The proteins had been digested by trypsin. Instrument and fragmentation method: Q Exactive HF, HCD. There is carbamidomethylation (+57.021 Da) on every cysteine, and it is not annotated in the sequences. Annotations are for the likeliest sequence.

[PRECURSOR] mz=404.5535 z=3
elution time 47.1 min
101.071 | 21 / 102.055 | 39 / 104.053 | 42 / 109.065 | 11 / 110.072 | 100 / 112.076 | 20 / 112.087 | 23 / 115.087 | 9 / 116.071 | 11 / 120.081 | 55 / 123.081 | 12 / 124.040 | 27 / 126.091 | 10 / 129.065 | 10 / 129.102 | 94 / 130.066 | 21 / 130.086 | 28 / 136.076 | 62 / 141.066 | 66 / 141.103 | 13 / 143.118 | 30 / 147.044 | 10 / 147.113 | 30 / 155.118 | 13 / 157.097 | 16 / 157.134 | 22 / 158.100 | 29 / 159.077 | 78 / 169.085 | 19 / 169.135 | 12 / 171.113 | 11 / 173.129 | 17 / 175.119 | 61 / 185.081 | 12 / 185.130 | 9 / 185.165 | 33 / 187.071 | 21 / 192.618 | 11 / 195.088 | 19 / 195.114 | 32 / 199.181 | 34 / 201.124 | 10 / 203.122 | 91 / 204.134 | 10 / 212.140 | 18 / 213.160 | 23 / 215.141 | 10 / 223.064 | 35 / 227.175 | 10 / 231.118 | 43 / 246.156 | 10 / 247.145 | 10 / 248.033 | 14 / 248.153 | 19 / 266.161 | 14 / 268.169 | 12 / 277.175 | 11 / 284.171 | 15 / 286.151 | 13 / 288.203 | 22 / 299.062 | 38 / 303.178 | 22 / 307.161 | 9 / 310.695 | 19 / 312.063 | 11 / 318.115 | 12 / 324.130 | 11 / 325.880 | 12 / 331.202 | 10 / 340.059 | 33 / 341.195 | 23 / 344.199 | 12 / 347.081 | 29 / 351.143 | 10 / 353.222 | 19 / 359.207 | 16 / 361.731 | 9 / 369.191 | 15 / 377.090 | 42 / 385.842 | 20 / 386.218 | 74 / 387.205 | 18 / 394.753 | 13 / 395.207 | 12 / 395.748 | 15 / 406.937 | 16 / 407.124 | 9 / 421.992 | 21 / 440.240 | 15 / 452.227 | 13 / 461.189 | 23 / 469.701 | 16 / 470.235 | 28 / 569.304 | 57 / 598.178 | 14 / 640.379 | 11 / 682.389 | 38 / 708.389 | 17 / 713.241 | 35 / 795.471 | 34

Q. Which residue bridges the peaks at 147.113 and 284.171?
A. Observed difference: 137.058. Matching residue: histidine (H). Residue mass: 137.059.

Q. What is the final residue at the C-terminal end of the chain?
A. Lysine (K)

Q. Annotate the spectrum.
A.
| m/z | ion |
|---|---|
| 102.055 | Imm-E |
| 104.053 | Imm-M |
| 110.072 | Imm-H |
| 129.102 | y_1-18 |
| 130.086 | y_1-17 |
| 147.113 | y_1 |
| 159.077 | a_2 |
| 187.071 | b_2 |
| 266.161 | y_2-18 |
| 284.171 | y_2 |
| 318.115 | b_3 |
| 324.130 | internal EGH |
| 341.195 | y_3 |
| 344.199 | internal MVL |
| 452.227 | y_4-18 |
| 470.235 | y_4 |
| 569.304 | y_5 |
| 682.389 | y_6 |
| 795.471 | y_7 |

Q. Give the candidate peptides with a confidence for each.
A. GEMVLIVEGHK 99%